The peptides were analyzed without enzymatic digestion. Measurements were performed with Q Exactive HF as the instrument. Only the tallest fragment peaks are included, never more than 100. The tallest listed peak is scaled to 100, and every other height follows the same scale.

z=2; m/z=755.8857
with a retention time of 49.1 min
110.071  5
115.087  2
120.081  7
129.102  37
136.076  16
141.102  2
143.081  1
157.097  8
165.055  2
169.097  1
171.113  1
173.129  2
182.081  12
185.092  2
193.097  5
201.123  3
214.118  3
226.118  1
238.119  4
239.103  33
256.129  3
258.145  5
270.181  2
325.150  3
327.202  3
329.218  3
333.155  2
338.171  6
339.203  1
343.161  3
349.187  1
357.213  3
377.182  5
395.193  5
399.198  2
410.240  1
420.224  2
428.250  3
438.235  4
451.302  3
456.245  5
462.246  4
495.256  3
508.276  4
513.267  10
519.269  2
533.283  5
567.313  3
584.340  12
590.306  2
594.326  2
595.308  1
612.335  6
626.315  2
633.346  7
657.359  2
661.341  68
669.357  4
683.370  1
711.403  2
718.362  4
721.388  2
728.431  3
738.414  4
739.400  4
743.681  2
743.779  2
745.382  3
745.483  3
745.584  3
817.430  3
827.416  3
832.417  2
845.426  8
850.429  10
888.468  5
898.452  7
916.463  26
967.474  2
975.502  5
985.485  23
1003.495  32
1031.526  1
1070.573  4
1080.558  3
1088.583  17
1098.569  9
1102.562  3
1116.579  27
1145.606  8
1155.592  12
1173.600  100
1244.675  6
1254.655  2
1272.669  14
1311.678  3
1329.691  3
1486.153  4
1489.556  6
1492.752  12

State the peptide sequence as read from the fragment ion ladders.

The precursor at m/z 755.8857, charge 2+, has a neutral mass of 1509.757 Da.

y series read C-terminus first; origin at water plus a proton (19.018):
y1 182.081: +163.063 = Y
y2 239.103: +57.022 = G
y3 338.171: +99.068 = V
y4 395.193: +57.022 = G
y5 508.276: +113.083 = L/I
y6 595.308: +87.032 = S
y 850.429: +255.121 = unidentified residues
MH+ exceeds the last y ion by 660.34, corresponding to unidentified residues

b series, read from the N-terminus, starting from a proton (1.007):
b2 143.081: +142.074 = a gap consistent with A + A
b4 462.246: +319.165 = possibly R + Y
b5 533.283: +71.037 = A
b6 661.341: +128.058 = Q
b8 845.426: +184.085 = possibly P + S
b9 916.463: +71.037 = A
b10 1003.495: +87.032 = S
b11 1116.579: +113.084 = L/I
b12 1173.600: +57.021 = G
b13 1272.669: +99.069 = V
b14 1329.691: +57.022 = G
What remains between the final b ion and the whole peptide (MH+, less water)? 163.06 = Y

Putting the steps together: [142.074][319.165]AQ[184.085]ASLGVGY. This is not a full sequence. Read L as L or I.

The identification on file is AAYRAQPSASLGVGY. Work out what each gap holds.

142.074: AA, 142.074 by calculation
319.165: YR, 319.164 by calculation
184.085: PS, 184.085 by calculation
Whole peptide: calculated 1509.758 Da, measured 1509.757.

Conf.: 0.99
Peak assignments: 182.08 y1, 239.10 y2, 338.17 y3, 395.19 y4, 508.28 y5, 595.31 y6, 850.43 y9, 143.08 b2, 462.25 b4, 533.28 b5, 661.34 b6, 845.43 b8, 916.46 b9, 1003.50 b10, 1116.58 b11, 1173.60 b12, 1272.67 b13, 1329.69 b14, 377.18 y4-H2O, 832.42 y9-H2O, 827.42 b8-H2O, 898.45 b9-H2O, 985.49 b10-H2O, 1098.57 b11-H2O, 1155.59 b12-H2O, 1254.66 b13-H2O, 1311.68 b14-H2O, 115.09 a2, 633.35 a6, 817.43 a8, 888.47 a9, 975.50 a10, 1088.58 a11, 1145.61 a12, 1244.68 a13, 129.10 int. GV-CO, 157.10 int. GV, 171.11 int. LG, 173.13 int. SL-CO, 185.09 int. PS, 201.12 int. SL, 214.12 int. GVG, 226.12 int. QP, 238.12 int. PSA-H2O, 256.13 int. PSA, 258.15 int. SLG, 270.18 int. LGV, 327.20 int. LGVG, 343.16 int. PSAS, 357.21 int. SLGV, 456.25 int. PSASL, 513.27 int. PSASLG, 519.27 int. YRAQ, 136.08 immonium Y